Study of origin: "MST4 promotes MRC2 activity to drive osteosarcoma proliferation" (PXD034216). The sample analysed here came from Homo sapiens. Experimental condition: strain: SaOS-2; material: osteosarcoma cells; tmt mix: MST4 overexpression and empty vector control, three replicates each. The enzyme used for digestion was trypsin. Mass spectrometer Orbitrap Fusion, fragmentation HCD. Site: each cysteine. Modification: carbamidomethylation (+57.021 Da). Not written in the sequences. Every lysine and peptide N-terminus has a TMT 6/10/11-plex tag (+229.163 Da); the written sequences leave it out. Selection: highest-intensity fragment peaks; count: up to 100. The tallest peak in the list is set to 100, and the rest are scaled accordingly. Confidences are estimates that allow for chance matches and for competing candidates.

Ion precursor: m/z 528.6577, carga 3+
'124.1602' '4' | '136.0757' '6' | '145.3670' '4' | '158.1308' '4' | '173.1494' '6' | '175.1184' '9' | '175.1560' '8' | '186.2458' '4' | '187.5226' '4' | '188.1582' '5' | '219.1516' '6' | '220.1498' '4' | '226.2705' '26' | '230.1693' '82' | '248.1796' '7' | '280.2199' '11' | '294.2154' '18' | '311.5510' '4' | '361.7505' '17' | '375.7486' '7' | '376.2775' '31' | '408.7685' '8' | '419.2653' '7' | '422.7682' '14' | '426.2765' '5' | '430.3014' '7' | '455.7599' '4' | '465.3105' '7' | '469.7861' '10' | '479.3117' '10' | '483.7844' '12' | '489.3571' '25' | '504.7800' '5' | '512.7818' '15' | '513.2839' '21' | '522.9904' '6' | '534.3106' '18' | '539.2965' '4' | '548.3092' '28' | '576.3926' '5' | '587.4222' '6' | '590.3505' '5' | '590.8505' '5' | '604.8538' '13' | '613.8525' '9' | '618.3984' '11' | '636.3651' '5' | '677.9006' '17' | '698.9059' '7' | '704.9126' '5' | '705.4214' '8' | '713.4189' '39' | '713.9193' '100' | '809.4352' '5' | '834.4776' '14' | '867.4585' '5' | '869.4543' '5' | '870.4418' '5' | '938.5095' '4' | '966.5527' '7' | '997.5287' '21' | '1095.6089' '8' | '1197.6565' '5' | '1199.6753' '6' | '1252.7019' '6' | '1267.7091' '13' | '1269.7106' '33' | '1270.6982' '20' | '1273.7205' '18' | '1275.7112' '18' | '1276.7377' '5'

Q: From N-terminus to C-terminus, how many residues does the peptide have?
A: Residues: 7.

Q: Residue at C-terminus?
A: Lysine, symbol K.

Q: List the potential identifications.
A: KYSEELK - confident

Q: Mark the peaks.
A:
376.2775  y1
489.3571  y2
618.3984  y3
834.4776  y5
997.5287  y6
587.4222  b1
294.2154  b1 2+
375.7486  b2 2+
419.2653  b3 2+
966.5527  b4
483.7844  b4 2+
1095.6089  b5
548.3092  b5 2+
604.8538  b6 2+
539.2965  b5-H2O 2+
522.9904  precursor-NH3 3+
136.0757  imm. Y
230.1693  intact tag

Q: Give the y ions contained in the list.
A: y1, y2, y3, y5 and y6.

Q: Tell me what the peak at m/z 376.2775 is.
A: m/z 376.2775 = y1; the last residue (K), charge 1+.

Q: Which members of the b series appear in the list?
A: b1, b2, b3, b4, b5 and b6.